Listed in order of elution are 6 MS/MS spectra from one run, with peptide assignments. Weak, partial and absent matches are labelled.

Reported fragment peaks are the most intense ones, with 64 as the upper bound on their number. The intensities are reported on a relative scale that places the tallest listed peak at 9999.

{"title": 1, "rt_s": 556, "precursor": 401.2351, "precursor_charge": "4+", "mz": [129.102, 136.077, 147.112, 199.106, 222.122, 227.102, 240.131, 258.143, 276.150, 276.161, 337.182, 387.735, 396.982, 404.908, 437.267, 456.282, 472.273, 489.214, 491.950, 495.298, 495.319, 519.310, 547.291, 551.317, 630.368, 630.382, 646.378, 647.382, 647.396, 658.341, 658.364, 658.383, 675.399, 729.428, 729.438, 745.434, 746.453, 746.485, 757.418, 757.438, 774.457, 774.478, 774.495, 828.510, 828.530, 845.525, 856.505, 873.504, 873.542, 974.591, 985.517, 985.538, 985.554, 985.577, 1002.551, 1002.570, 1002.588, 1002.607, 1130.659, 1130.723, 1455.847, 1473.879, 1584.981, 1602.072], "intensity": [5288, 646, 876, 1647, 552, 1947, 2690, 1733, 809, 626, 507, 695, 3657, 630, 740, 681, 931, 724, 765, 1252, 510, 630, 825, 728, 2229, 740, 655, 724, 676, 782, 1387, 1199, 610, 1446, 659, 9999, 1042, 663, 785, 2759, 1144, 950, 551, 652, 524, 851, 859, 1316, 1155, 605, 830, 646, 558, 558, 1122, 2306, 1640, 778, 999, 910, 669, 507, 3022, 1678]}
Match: KLRNYVVEKVPEK
Match confidence: 0.99
Competing matches: -
Bonds covered: 8 of 12
Organism: Homo sapiens
Stretches of unproven order: L2-Y5, V10-P11
Identified fragments: 129.102 (y1-H2O), 396.982 (p-NH3(4+)), 757.438 (b6-NH3), 1002.570 (b8), 258.143 (y2-H2O), 729.428 (y6), 658.364 (b5-NH3), 495.298 (b4-NH3), 873.542 (b7), 774.457 (b6), 1130.659 (b9), 472.273 (y4), 147.112 (y1), 856.505 (b7-NH3), 845.525 (a7), 547.291 (int LRNY), 276.150 (y2), 491.950 (y12(3+)), 437.267 (b7(2+)), 387.735 (b6(2+)), 456.282 (int VVEK), 647.396 (a5), 1455.847 (b12), 136.077 (immonium Y), 675.399 (b5), 985.554 (b8-NH3), 1473.879 (y12)

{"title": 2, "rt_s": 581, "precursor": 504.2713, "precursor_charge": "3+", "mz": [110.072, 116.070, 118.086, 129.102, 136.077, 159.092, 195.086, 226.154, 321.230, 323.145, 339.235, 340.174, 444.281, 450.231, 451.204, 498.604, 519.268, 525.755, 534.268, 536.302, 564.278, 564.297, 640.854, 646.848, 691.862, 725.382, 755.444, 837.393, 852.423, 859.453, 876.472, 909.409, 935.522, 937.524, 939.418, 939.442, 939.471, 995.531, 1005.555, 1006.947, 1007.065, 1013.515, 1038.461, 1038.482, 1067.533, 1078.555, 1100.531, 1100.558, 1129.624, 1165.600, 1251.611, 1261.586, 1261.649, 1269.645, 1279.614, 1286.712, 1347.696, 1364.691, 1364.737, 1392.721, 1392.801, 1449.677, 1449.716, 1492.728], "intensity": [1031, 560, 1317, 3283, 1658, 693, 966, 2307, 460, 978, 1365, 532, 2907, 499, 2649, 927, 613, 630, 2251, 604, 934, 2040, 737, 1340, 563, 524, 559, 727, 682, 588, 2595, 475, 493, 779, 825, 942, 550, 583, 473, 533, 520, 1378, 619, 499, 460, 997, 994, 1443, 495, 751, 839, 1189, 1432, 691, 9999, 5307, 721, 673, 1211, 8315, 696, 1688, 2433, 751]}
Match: KSSSISSFKDPKIS
Match confidence: 0.60
Competing matches: anything else (prob. 0.40)
Identified fragments: 444.281 (y4), 534.268 (b10(2+)), 646.848 (b12(2+)), 498.604 (p-NH3(3+)), 1364.691 (y13-H2O), 525.755 (b10-NH3(2+)), 691.862 (y13(2+)), 1067.533 (b10)

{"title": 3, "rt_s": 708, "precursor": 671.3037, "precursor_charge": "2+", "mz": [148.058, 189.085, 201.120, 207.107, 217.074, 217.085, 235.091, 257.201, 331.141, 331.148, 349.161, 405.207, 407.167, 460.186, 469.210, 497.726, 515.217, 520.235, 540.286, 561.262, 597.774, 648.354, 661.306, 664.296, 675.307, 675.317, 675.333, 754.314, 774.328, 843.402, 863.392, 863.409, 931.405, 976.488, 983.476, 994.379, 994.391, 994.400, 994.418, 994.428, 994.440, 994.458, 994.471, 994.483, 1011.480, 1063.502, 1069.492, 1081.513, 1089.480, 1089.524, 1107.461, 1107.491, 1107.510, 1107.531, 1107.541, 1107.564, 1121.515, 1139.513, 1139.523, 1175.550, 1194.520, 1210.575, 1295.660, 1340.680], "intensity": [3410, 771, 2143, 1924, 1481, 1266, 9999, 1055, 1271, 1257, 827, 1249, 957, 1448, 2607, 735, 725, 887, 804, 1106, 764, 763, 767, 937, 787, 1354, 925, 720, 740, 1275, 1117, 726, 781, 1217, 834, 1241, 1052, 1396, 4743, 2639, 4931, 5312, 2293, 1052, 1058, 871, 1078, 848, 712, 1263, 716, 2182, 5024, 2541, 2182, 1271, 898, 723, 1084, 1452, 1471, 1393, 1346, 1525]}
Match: MAQEKSFGDISE
Match confidence: 0.99
Competing matches: -
Bonds covered: 10 of 11
Organism: Homo sapiens
Stretches of unproven order: G8-D9
Identified fragments: 235.091 (y2), 1107.510 (b10), 994.440 (y9-NH3), 148.058 (y1), 994.428 (b9), 201.120 (int IS), 1194.520 (b11), 460.186 (b4), 1210.575 (y11), 675.317 (b6), 331.141 (b3), 217.085 (y2-H2O), 1089.524 (b10-H2O), 561.262 (y10-H2O(2+)), 1139.523 (y10), 1011.480 (y9), 1121.515 (y10-H2O), 520.235 (y5), 597.774 (b11(2+)), 497.726 (b9(2+)), 754.314 (y7)

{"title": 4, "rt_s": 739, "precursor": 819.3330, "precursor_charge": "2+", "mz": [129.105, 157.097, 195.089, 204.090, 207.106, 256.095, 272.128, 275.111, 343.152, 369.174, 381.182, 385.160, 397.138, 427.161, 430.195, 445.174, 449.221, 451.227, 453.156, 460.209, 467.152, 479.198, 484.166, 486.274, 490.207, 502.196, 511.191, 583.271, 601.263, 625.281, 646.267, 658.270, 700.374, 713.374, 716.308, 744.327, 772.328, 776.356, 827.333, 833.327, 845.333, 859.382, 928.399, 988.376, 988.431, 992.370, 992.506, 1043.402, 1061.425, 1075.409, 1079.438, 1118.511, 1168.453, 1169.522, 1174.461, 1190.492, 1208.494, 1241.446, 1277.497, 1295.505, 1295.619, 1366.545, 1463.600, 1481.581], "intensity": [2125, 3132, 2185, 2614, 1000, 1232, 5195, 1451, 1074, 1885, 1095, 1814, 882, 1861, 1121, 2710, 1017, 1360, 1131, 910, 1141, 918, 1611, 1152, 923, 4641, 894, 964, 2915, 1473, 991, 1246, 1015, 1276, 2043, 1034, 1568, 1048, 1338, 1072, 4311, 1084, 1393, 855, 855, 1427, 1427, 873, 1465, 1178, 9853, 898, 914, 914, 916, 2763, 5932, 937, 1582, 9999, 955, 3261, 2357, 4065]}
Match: GVDASESFEDVGHSSD
Match confidence: 0.99
Competing matches: -
Bonds covered: 11 of 15
Organism: Homo sapiens
Stretches of unproven order: G1-V2, H13-D16
Identified fragments: 1295.505 (y12), 1079.438 (y10), 1208.494 (y11), 272.128 (b3), 502.196 (y5), 845.333 (y8), 1481.581 (y14), 1366.545 (y13), 157.097 (b2), 601.263 (y6), 1190.492 (y11-H2O), 445.174 (y4), 1463.600 (y14-H2O), 195.089 (int GH), 129.105 (a2), 716.308 (y7), 427.161 (y4-H2O), 484.166 (y5-H2O), 1277.497 (y12-H2O), 1061.425 (y10-H2O), 992.370 (y9), 827.333 (y8-H2O), 430.195 (b5), 343.152 (b4), 646.267 (b7), 583.271 (y6-H2O), 1118.511 (b11-H2O)

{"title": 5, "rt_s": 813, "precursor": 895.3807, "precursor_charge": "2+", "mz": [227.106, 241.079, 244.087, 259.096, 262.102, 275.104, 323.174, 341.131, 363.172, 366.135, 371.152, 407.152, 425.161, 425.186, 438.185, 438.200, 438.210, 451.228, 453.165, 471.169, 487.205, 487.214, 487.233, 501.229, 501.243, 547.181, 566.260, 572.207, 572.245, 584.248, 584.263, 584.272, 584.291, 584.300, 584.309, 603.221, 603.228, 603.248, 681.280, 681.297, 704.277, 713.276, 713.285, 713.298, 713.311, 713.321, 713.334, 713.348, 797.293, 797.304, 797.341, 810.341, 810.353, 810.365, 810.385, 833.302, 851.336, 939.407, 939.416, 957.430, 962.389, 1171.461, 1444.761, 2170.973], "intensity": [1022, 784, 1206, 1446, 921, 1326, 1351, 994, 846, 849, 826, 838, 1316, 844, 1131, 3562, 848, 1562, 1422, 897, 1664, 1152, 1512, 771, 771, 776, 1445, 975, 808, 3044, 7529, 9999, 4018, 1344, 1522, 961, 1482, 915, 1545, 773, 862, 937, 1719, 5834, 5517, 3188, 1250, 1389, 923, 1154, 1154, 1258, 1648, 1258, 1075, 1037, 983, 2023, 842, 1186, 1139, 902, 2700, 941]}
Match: EEETETNFPEPPQDQ
Match confidence: 0.99
Competing matches: -
Bonds covered: 7 of 14
Organism: Homo sapiens
Stretches of unproven order: E3-N7, P12-Q13, D14-Q15
Identified fragments: 584.263 (y5), 713.311 (y6), 438.200 (int PPQD), 259.096 (b2), 566.260 (y5-H2O), 323.174 (int PPQ), 810.365 (y7), 244.087 (y2-H2O), 957.430 (y8), 487.214 (y4), 962.389 (b8-H2O), 833.302 (b7), 262.102 (y2), 471.169 (b4-H2O), 363.172 (int TNF), 939.416 (y8-H2O), 241.079 (b2-H2O)

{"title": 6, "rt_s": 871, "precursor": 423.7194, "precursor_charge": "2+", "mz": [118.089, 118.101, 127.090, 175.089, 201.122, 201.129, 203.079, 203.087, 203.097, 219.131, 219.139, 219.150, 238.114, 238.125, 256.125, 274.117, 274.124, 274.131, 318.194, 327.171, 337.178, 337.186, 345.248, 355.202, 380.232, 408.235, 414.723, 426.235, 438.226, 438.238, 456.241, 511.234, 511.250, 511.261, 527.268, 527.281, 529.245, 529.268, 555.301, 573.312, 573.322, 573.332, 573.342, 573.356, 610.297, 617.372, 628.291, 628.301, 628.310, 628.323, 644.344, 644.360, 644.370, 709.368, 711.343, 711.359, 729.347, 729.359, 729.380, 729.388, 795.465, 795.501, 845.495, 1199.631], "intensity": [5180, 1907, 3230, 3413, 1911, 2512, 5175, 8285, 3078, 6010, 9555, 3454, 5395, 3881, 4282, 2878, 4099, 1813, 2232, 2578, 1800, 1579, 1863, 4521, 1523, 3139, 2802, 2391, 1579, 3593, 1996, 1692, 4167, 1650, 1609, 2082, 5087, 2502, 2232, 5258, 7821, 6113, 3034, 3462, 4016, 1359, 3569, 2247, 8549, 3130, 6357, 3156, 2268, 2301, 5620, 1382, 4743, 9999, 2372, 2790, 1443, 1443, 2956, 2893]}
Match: AMAPGTVTV
Match confidence: 0.99
Competing matches: -
Bonds covered: 5 of 8
Organism: Homo sapiens
Stretches of unproven order: A1-M2, P4-T6
Identified fragments: 729.359 (b8), 628.310 (b7), 203.087 (b2), 573.322 (y6), 219.131 (y2), 711.343 (b8-H2O), 238.114 (int PGT-H2O), 118.089 (y1), 529.245 (b6), 355.202 (int PGTV), 256.125 (int PGT), 274.124 (b3), 610.297 (b7-H2O), 175.089 (a2), 644.360 (y7), 414.723 (p-H2O(2+)), 327.171 (int APGT), 318.194 (y3), 555.301 (y6-H2O), 456.241 (int PGTVT), 201.122 (y2-H2O), 511.234 (b6-H2O)

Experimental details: The sample comes from Homo sapiens. HLA-DQ-bound peptides were purified with an HLA-DQ-specific antibody from 16 HLA-homozygous B lymphoblastoid cell lines covering 14 frequent HLA-DQ molecules. The data were used to train and evaluate a peptide presentation predictor and to test whether trans-only HLA-DQ alpha/beta variants contribute to the HLA-DQ immunopeptidome. Each cell line's eluate was fractionated by reversed-phase HPLC, and each fraction was run separately. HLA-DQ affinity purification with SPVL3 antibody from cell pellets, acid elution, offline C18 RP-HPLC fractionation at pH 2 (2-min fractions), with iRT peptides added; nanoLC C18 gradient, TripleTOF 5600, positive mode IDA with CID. Recorded for this sample: run type: fraction series; strain: IHW09004; material: HLA-homozygous B lymphoblastoid cells; medium: RPMI with 15% fetal bovine serum and sodium pyruvate; extract: HLA-DQ-bound peptides (SPVL3 antibody affinity eluate); fraction: RP-HPLC fraction 18. No protease was added before measurement. These spectra were measured on TripleTOF 5600.